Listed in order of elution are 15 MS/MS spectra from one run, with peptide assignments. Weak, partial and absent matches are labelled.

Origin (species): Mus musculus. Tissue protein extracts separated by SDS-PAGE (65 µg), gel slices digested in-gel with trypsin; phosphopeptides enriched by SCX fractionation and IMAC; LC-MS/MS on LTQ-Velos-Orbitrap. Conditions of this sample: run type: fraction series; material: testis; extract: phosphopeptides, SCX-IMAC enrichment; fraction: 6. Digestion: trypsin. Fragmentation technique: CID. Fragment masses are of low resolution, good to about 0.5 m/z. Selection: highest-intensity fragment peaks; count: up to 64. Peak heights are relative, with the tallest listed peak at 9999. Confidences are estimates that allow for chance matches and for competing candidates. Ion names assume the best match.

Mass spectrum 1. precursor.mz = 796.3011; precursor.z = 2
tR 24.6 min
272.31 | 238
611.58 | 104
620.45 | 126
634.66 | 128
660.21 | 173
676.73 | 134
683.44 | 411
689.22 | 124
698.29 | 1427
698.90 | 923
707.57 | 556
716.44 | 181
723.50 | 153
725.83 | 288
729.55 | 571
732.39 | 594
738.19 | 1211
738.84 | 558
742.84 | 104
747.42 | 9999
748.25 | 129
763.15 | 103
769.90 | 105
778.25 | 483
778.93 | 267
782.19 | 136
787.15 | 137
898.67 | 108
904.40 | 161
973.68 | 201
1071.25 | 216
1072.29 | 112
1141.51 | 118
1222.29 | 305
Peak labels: y2+ = 272.31 | y13-H3PO4++ = 683.44 | y13++ = 732.39 | precursor-H3PO4++ = 747.42 | y9-H3PO4+ = 973.68 | y9+ = 1071.25 | y9+ M+1 = 1072.29 | y11-H3PO4+ = 1141.51
Rank 1: AGGS[+79.9663]PASYHGSTS[+79.9663]PR (about even, 55%) or AGGS[+79.9663]PAS[+79.9663]YHGSTSPR (less likely, 15%) or AGGS[+79.9663]PASYHGS[+79.9663]TSPR (less likely, 10%)

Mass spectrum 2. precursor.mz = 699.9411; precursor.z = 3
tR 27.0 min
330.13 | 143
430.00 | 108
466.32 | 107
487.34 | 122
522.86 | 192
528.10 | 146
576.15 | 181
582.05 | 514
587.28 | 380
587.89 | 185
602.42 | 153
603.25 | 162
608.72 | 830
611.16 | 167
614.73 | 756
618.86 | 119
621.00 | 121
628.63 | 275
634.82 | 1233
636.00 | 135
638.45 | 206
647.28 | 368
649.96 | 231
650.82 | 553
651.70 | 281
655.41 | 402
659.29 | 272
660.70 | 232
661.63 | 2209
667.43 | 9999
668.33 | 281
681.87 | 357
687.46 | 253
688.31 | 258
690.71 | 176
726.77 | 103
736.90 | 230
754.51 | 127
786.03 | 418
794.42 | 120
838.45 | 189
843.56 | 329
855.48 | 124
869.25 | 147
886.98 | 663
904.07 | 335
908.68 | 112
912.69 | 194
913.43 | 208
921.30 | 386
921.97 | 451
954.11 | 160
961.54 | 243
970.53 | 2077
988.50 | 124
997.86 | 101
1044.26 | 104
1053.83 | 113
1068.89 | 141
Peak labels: y10++ = 587.28 | precursor-H3PO4+++ = 667.43 | y13-H3PO4++ = 736.90 | y13++ = 786.03 | y14++ = 843.56 | y15++ = 886.98 | y16-H3PO4++ = 921.30 | y16++ = 970.53
Rank 1: SAS[+79.9663]SDT[+79.9663]SEELNSQDSPKR (about even, 45%) or SAS[+79.9663]SDTS[+79.9663]EELNSQDSPKR (less likely, 35%) or SASS[+79.9663]DT[+79.9663]SEELNSQDSPKR (less likely, 5%)

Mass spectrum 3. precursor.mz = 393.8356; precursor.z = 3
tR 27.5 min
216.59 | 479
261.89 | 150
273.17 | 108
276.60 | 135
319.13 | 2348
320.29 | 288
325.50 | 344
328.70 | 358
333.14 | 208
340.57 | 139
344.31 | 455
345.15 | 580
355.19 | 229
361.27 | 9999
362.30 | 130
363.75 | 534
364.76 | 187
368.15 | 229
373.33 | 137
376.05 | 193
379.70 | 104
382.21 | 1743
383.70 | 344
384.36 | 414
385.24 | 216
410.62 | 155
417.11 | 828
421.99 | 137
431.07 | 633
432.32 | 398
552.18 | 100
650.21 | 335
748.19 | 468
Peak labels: y4++ = 216.59 | y3+ = 319.13 | b6-H3PO4++ = 325.50 | y7++ = 345.15 | precursor-H3PO4+++ = 361.27 | b7-H3PO4++ = 382.21 | b7++ = 431.07 | b6-H3PO4+ = 650.21 | b6+ = 748.19
Rank 1: S[+79.9663]RS[+79.9663]GSIIGSR (about even, 45%) or S[+79.9663]RSGS[+79.9663]IIGSR (about even, 40%) or SRS[+79.9663]GS[+79.9663]IIGSR (less likely, 10%)

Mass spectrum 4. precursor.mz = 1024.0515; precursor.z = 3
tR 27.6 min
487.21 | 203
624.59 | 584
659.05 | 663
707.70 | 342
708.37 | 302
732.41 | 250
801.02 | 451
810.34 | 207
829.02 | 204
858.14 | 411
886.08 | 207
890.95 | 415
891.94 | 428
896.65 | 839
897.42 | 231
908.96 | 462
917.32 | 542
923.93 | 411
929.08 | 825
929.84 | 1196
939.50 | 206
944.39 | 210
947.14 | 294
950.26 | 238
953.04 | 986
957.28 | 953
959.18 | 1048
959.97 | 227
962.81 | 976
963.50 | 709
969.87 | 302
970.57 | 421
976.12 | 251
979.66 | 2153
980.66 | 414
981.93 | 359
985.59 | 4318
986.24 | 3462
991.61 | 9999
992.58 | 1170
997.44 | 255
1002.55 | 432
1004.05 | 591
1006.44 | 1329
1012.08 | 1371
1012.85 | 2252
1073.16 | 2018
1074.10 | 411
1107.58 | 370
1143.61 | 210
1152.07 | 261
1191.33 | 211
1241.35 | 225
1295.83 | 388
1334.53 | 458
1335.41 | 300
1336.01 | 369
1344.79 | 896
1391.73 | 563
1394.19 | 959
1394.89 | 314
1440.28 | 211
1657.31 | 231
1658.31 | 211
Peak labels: y4+ = 487.21 | y11-H3PO4++ = 659.05 | y13++ = 801.02 | b16++ = 829.02 | b18-H3PO4++ = 891.94 | y24-H3PO4+++ or y23+++ = 896.65 | y15++ = 908.96 | y24+++ = 929.08 | y16++ = 944.39 | y25+++ = 962.81 | precursor-H3PO4+++ = 991.61 | y18++ = 1073.16 | y19-H3PO4++ = 1107.58 | y23++ = 1344.79
Rank 1: SPTPSTTSS[+79.9663]PC[+57.0215]ASEADS[+79.9663]GEEEC[+57.0215]RSQPR (less likely, 30%) or S[+79.9663]PTPSTTSSPC[+57.0215]ASEADS[+79.9663]GEEEC[+57.0215]RSQPR (less likely, 25%) or SPT[+79.9663]PSTTSSPC[+57.0215]ASEADS[+79.9663]GEEEC[+57.0215]RSQPR (less likely, 10%) or SPTPS[+79.9663]TTSSPC[+57.0215]ASEADS[+79.9663]GEEEC[+57.0215]RSQPR (less likely, 5%)

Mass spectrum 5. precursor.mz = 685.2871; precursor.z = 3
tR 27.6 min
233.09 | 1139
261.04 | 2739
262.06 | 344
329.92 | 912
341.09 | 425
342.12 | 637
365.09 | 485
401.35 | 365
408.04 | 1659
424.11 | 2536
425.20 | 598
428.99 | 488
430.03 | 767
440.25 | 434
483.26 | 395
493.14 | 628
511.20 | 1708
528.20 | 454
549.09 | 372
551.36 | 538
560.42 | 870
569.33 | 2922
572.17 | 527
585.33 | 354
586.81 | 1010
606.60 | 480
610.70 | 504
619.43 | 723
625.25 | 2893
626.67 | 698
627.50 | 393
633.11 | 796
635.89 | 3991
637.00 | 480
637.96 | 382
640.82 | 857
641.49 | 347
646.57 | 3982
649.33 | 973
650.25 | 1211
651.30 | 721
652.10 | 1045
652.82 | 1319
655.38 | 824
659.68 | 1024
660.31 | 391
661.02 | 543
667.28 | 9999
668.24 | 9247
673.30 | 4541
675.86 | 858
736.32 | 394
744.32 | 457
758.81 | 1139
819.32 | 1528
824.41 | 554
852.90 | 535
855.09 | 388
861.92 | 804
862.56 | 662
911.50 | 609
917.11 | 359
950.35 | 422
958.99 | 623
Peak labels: b4-H3PO4+ = 440.25 | y11-H2O++ = 560.42 | y11++ = 569.33 | y6+ = 650.25 | precursor-H3PO4+++ = 652.82 | y12++ or b11++ = 659.68 | b6+ = 736.32 | y14++ = 758.81 | b7-H3PO4+ = 819.32 | y8+ = 824.41 | y9+ = 911.50
Rank 1: SRLT[+79.9663]PTT[+79.9663]PESSSTGTEDK (about even, 55%) or S[+79.9663]RLTPTT[+79.9663]PESSSTGTEDK (less likely, 30%)

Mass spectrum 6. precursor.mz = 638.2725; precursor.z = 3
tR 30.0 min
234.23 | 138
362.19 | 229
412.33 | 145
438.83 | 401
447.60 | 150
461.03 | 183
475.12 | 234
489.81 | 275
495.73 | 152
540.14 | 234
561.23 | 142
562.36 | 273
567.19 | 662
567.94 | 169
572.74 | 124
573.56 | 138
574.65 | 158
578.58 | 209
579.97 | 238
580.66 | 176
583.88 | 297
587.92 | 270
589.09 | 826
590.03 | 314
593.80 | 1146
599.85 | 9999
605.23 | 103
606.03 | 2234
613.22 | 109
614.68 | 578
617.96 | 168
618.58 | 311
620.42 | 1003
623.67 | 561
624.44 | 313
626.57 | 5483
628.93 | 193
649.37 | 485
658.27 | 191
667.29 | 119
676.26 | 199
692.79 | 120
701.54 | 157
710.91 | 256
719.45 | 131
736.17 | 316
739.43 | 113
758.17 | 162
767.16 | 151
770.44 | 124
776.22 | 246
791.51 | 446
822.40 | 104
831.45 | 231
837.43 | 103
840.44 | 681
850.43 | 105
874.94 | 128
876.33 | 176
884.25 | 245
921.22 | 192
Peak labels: y3+ = 362.19 | y4+ = 475.12 | b9-H3PO4++ = 489.81 | b10-H3PO4++ = 540.14 | y5+ = 562.36 | b11-H3PO4++ = 583.88 | y11++ = 587.92 | b10++ = 589.09 | precursor-H3PO4+++ = 606.03 | y6+ = 649.37 | b15-H3PO4++ = 791.51 | b15++ = 840.44
Rank 1: RAQS[+79.9663]TDS[+79.9663]LGTSSSLQSK (more likely than not, 65%) or RAQST[+79.9663]DS[+79.9663]LGTSSSLQSK (less likely, 20%) or RAQS[+79.9663]T[+79.9663]DSLGTSSSLQSK (less likely, 5%)

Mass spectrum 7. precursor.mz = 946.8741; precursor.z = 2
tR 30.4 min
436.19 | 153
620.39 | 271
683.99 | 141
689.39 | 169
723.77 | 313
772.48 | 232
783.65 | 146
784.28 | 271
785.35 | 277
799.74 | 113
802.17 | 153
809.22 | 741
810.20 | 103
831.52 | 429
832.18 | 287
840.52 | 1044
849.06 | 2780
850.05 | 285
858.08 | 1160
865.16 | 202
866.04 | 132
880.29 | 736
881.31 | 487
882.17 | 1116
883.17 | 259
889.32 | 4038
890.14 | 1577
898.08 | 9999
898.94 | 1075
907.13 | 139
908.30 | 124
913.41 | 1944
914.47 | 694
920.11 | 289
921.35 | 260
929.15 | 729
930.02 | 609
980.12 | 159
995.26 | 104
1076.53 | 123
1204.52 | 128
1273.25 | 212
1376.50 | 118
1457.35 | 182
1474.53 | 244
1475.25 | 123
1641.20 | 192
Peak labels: b4+ = 436.19 | precursor-H3PO4++ = 898.08
Rank 1: GC[+57.0215]AFLT[+79.9663]Y[+79.9663]C[+57.0215]ARDSALK (about even, 40%) or GC[+57.0215]AFLT[+79.9663]Y[+79.9663]C[+57.0215]ARDSAIK (about even, 40%) or GC[+57.0215]AFLT[+79.9663]YC[+57.0215]ARDS[+79.9663]ALK (less likely, 10%)

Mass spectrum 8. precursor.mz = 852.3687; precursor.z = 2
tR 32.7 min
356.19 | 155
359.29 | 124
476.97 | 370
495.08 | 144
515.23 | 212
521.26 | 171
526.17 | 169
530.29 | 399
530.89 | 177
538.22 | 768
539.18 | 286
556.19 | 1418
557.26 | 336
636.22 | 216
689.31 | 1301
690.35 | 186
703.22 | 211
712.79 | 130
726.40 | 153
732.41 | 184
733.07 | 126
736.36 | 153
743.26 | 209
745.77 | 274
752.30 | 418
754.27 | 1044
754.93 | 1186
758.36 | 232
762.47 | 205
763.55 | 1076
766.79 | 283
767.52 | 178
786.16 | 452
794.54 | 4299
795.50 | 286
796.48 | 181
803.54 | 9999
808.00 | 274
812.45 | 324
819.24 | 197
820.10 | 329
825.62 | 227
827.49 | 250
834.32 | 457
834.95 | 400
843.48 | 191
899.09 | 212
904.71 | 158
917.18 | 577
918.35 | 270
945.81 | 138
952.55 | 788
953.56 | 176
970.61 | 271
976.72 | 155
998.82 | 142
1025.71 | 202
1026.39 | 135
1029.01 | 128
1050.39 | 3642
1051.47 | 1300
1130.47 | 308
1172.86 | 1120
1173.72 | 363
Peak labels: b6-H3PO4+ = 556.19 | b6-H3PO4+ M+1 = 557.26 | b6-H2O+ = 636.22 | y6+ = 689.31 | y6+ M+1 = 690.35 | y13++ = 752.30 | y7-H3PO4+ = 758.36 | precursor-H3PO4++ = 803.54 | b9-H3PO4+ = 917.18 | b9-H3PO4+ M+1 = 918.35 | y9-H3PO4+ = 952.55 | y9-H3PO4+ M+1 = 953.56 | y9+ = 1050.39 | y9+ M+1 = 1051.47
Rank 1: TVGTNT[+79.9663]PPS[+79.9663]PGFGRR (more likely than not, 70%) or TVGT[+79.9663]NTPPS[+79.9663]PGFGRR (less likely, 20%)

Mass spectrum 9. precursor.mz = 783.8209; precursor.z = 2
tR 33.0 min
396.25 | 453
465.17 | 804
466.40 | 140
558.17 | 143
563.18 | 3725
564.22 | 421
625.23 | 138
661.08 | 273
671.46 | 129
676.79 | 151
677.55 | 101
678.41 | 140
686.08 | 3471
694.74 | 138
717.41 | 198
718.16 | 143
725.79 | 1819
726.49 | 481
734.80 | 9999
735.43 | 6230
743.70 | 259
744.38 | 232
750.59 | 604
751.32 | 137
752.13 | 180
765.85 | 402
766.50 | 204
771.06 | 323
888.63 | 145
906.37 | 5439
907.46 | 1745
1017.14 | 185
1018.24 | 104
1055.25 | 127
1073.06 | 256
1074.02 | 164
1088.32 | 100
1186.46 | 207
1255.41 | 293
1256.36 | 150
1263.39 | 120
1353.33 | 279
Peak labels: b4-H3PO4+ = 396.25 | b5-H3PO4+ = 563.18 | b5-H3PO4+ M+1 = 564.22 | y5+ = 625.23 | b5+ = 661.08 | precursor-H3PO4++ = 734.80 | y8+ = 906.37 | y8+ M+1 = 907.46 | y10+ = 1186.46 | y11-H3PO4+ = 1255.41 | y11-H3PO4+ M+1 = 1256.36 | b11+ = 1263.39 | y11+ = 1353.33
Rank 1: RGS[+79.9663]LS[+79.9663]PPSSAYER (almost certain, 99%)
Modified residues: phosphorylation on S3 and phosphorylation on S5
Monoisotopic mass: 1565.6277 Da

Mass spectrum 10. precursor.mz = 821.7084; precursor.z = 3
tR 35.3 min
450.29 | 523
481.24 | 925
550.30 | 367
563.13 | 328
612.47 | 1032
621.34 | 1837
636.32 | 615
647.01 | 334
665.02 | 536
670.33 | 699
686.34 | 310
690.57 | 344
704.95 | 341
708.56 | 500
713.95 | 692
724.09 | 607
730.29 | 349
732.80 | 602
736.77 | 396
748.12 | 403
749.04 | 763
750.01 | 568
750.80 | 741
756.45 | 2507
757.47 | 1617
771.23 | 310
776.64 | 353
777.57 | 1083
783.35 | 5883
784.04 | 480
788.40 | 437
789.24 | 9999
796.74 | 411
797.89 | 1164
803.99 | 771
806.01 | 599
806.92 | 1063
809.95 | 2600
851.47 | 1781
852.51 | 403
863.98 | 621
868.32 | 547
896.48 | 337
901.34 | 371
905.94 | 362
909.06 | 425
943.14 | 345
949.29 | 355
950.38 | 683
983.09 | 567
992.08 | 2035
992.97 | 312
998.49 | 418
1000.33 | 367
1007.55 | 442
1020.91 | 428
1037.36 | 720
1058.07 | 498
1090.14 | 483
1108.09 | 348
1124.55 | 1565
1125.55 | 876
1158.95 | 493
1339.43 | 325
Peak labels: y4+ = 450.29 | b5+ = 481.24 | b6-H3PO4+ = 550.30 | y12++ = 612.47 | y6+ = 636.32 | b13++ = 670.33 | b14++ = 713.95 | y15++ = 732.80 | precursor-H3PO4+++ = 789.24 | b16-H2O++ = 797.89 | b16++ = 806.92 | y8+ = 851.47 | y8+ M+1 = 852.51 | b17++ = 863.98 | b9-H3PO4+ = 901.34 | b19-H3PO4++ = 909.06 | y9+ = 950.38 | y19++ = 992.08 | b20++ = 1007.55 | b21++ = 1058.07 | y21++ = 1090.14 | y11+ = 1124.55 | b23++ = 1158.95 | b13+ = 1339.43
Rank 1: GRAPVS[+79.9663]PSS[+79.9663]PSGVSSVNTSVTTTK (more likely than not, 65%) or GRAPVS[+79.9663]PS[+79.9663]SPSGVSSVNTSVTTTK (less likely, 20%) or GRAPVSPS[+79.9663]S[+79.9663]PSGVSSVNTSVTTTK (less likely, 5%)

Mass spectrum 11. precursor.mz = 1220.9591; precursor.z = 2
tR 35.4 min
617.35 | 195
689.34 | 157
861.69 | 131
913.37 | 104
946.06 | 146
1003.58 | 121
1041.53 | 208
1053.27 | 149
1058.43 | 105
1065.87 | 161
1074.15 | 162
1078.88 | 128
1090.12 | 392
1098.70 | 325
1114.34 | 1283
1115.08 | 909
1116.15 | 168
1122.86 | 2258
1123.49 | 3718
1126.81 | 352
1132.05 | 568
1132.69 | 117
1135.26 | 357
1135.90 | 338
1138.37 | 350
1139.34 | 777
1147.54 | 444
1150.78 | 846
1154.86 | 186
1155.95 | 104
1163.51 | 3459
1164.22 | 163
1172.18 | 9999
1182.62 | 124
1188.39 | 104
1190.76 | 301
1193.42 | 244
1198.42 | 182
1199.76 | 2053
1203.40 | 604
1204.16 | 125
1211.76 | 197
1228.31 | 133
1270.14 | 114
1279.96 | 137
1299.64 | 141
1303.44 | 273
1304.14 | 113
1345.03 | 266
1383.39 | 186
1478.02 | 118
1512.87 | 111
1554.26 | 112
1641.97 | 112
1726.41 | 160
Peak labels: y8+ = 1138.37 | precursor-H3PO4++ = 1172.18 | b11+ = 1303.44
Rank 1: [-17.0265]-QKDFDISEQNDS[+79.9663]S[+79.9663]DEEKQR (more likely than not, 75%) or [-17.0265]-QKDFDIS[+79.9663]EQNDSS[+79.9663]DEEKQR (less likely, 10%) or [-17.0265]-QKDFDIS[+79.9663]EQNDS[+79.9663]SDEEKQR (less likely, 5%)

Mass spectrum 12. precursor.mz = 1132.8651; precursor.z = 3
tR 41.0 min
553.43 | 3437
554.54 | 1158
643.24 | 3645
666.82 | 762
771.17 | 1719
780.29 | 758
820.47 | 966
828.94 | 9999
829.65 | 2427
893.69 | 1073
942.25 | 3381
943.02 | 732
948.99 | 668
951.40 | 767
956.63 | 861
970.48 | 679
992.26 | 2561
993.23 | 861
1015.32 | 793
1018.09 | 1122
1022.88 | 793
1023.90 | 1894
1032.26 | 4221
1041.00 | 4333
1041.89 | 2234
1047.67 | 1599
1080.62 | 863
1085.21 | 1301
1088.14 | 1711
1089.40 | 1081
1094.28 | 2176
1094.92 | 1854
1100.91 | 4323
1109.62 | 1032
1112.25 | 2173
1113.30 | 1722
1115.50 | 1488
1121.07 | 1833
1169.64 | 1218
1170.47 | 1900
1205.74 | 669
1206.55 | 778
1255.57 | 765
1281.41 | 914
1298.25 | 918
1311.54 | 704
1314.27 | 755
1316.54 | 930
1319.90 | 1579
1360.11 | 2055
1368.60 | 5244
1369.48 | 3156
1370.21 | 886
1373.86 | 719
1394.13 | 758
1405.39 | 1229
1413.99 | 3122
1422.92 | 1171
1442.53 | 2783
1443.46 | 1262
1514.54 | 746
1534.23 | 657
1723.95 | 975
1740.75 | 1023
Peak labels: y5+ = 553.43 | y5+ M+1 = 554.54 | b6-H2O+ = 643.24 | y15++ = 828.94 | y16++ = 893.69 | y17++ = 942.25 | y9+ = 951.40 | b9-H2O+ = 970.48 | y19-H3PO4++ or y18++ = 992.26 | y19-H2O++ = 1032.26 | y19++ = 1041.00 | y21-H3PO4++ = 1085.21 | y22++ or b12-H2O+ = 1169.64 | b12-NH3+ = 1170.47 | y11+ = 1205.74 | y24-H3PO4++ = 1206.55 | y24++ = 1255.57 | b13+ = 1316.54 | y26-H3PO4++ or y25++ = 1319.90 | y26++ = 1368.60 | b27-H3PO4++ = 1373.86 | b27++ = 1422.92 | y27++ = 1442.53 | b15+ = 1514.54 | b17+ = 1740.75
Rank 1: EQAGQM[+15.9949]PETAAGEPTPEPPRTSS[+79.9663]PTSLPPLAR (more likely than not, 80%) or EQAGQM[+15.9949]PETAAGEPTPEPPRTS[+79.9663]SPTSLPPLAR (less likely, 15%)

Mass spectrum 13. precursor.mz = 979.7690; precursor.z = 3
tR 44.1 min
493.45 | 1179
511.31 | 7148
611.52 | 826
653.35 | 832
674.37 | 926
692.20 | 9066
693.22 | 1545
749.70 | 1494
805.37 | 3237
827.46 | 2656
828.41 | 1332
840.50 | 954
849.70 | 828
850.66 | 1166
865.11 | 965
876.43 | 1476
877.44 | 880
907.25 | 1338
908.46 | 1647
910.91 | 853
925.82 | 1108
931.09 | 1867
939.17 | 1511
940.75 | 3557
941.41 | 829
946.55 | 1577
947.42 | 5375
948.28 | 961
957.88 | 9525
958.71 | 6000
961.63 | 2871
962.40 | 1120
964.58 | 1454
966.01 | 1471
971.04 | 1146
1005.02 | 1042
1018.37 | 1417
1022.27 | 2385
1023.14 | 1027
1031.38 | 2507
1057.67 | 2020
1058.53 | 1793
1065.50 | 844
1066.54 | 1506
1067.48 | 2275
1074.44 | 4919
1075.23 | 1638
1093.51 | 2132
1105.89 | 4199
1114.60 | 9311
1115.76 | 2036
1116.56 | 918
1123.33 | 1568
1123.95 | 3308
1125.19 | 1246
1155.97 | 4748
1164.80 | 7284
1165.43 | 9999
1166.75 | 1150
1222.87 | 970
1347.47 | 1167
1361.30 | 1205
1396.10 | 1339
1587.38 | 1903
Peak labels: y5+ = 511.31 | y6-H2O+ = 674.37 | y6+ = 692.20 | y6+ M+1 = 693.22 | y7+ = 805.37 | y8+ = 876.43 | y8+ M+1 = 877.44 | b19-H3PO4++ = 925.82 | precursor-H3PO4+++ = 947.42 | b19-H2O++ = 966.01 | b20++ = 1031.38 | b22-H3PO4++ = 1074.44 | b22-H2O++ = 1114.60 | b22++ = 1123.95 | b23-H3PO4++ = 1165.43 | y24++ = 1222.87 | b13+ = 1361.30 | b27++ = 1396.10
Rank 1: HNELGTTTGGS[+79.9663]PENGEGTELAIT[+79.9663]PPAVK (more likely than not, 65%) or HNELGTT[+79.9663]TGGSPENGEGTELAIT[+79.9663]PPAVK (less likely, 10%) or HNELGT[+79.9663]TTGGSPENGEGTELAIT[+79.9663]PPAVK (less likely, 10%) or HNELGTTT[+79.9663]GGSPENGEGTELAIT[+79.9663]PPAVK (less likely, 5%)

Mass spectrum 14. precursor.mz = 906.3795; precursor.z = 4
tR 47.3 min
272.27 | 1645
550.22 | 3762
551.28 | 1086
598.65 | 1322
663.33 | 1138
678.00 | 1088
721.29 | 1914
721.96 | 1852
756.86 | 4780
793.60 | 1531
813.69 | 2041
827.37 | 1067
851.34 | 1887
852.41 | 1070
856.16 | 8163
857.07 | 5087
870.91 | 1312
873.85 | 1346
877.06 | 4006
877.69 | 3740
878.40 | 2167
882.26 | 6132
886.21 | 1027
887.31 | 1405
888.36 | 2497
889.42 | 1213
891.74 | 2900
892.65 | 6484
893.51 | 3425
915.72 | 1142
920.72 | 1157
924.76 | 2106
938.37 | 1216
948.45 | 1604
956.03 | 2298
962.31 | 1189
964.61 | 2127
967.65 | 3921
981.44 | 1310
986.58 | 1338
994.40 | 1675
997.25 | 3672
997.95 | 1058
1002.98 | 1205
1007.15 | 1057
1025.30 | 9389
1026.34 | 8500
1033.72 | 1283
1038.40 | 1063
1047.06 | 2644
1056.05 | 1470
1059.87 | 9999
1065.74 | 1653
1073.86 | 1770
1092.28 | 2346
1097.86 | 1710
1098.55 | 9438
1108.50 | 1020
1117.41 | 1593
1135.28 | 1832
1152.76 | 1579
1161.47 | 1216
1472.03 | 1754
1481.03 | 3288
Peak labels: y2+ = 272.27 | y4+ = 550.22 | y4+ M+1 = 551.28 | y5+ = 663.33 | y13++ = 678.00 | y15++ = 756.86 | y16++ = 813.69 | b15++ = 870.91 | y7+ = 878.40 | precursor-H3PO4++++ = 882.26 | y18++ = 892.65 | b17++ = 956.03 | b9+ = 962.31 | y28+++ = 997.25 | b30+++ = 1025.30 | b19-H2O++ = 1047.06 | b19++ = 1056.05 | y30+++ = 1059.87 | y11-H3PO4+ or y31+++ = 1098.55 | b22-H2O++ = 1161.47 | b29++ = 1481.03
Rank 1: DSQDTSAEQS[+79.9663]DHDDEVASLASASGGFGSKIPT[+79.9663]PR (less likely, 30%) or DSQDTS[+79.9663]AEQSDHDDEVASLASASGGFGSKIPT[+79.9663]PR (less likely, 25%) or DS[+79.9663]QDTSAEQSDHDDEVASLASASGGFGSKIPT[+79.9663]PR (less likely, 25%) or DSQDT[+79.9663]SAEQSDHDDEVASLASASGGFGSKIPT[+79.9663]PR (less likely, 15%)

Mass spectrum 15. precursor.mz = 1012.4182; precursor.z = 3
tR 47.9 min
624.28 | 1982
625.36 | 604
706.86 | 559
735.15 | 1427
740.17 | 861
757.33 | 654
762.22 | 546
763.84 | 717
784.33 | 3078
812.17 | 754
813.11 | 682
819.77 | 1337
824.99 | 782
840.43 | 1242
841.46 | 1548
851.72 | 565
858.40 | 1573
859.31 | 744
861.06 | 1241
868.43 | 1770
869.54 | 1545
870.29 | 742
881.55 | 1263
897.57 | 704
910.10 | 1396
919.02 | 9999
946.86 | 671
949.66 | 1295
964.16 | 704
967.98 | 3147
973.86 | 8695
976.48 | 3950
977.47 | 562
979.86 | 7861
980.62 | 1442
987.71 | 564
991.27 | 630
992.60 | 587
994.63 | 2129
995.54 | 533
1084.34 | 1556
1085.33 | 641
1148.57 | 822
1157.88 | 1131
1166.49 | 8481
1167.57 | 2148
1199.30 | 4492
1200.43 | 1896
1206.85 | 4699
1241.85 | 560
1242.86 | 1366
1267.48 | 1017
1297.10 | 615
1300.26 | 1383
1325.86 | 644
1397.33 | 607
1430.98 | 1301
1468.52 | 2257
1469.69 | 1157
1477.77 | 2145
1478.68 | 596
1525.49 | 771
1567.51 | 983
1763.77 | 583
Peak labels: b6+ = 624.28 | b6+ M+1 = 625.36 | y12-H3PO4++ = 706.86 | b14++ or y13-H3PO4++ = 735.15 | y13++ = 784.33 | y14++ = 819.77 | b17++ = 868.43 | y16-H2O++ or y16-NH3++ = 910.10 | y16++ = 919.02 | y17++ = 976.48 | precursor-H3PO4+++ = 979.86 | b10+ = 1084.34 | b10+ M+1 = 1085.33 | y20++ = 1157.88 | b11+ = 1199.30 | b11+ M+1 = 1200.43 | y21++ = 1206.85 | y22++ = 1241.85 | y10+ = 1300.26 | b25-H3PO4++ = 1325.86 | b13+ = 1397.33 | b26++ = 1430.98 | b14+ = 1468.52 | b14+ M+1 = 1469.69 | b15+ = 1525.49 | y13+ = 1567.51
Rank 1: LHC[+57.0215]AAAPEYADPTAGPLGS[+79.9663]TSC[+57.0215]C[+57.0215]S[+79.9663]LLR (less likely, 30%) or LHC[+57.0215]AAAPEYADPTAGPLGSTS[+79.9663]C[+57.0215]C[+57.0215]S[+79.9663]LLR (less likely, 25%) or LHC[+57.0215]AAAPEYADPTAGPLGS[+79.9663]TS[+79.9663]C[+57.0215]C[+57.0215]SLLR (less likely, 15%) or LHC[+57.0215]AAAPEYADPTAGPLGST[+79.9663]SC[+57.0215]C[+57.0215]S[+79.9663]LLR (less likely, 15%)